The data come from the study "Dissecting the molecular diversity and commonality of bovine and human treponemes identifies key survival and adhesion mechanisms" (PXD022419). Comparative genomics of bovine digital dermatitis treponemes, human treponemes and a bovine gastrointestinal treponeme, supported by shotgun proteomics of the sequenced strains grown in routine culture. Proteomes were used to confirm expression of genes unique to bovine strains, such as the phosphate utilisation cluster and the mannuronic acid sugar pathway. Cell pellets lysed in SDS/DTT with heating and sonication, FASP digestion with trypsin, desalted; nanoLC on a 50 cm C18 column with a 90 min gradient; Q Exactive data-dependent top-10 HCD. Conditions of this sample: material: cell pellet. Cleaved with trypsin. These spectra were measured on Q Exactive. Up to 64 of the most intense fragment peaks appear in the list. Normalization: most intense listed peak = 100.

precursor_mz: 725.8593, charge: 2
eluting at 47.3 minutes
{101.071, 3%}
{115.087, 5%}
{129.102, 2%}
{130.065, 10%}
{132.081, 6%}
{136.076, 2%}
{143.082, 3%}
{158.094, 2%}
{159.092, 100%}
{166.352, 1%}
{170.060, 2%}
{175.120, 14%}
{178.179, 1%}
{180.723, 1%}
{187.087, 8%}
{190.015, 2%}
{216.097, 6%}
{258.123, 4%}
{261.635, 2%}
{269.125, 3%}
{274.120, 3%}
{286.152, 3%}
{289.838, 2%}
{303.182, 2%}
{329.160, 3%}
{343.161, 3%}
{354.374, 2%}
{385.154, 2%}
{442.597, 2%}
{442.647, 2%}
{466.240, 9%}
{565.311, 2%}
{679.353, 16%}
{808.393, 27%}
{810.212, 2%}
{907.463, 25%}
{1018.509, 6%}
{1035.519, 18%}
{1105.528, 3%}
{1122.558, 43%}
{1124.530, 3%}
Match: AAWSQVENVYQR - 99%
Chemical formula: C64H95N19O20
Theoretical neutral mass: 1449.7001 Da
Precursor error: +2.7 ppm
Matched intensity: 85%
Source protein: LemA family protein (HMPREF9195_01831, A0AA87TED7)
Measured neutral mass: 1449.704 Da
Order not fixed by the main ion series: none
Assigned peaks: 159.092 imm W, 1122.558 y9, 808.393 y6, 907.463 y7, 1035.519 y8, 679.353 y5, 175.120 y1, 466.240 y3, 1018.509 y8-NH3, 216.097 internal-SQ, 115.087 a2, 258.123 internal-AW, 329.160 b3, 1105.528 y9-NH3, 274.120 internal-WS, 143.082 b2, 101.071 imm Q, 286.152 y2-NH3, 343.161 internal-VEN, 303.182 y2, 565.311 y4, 136.076 imm Y, 158.094 y1-NH3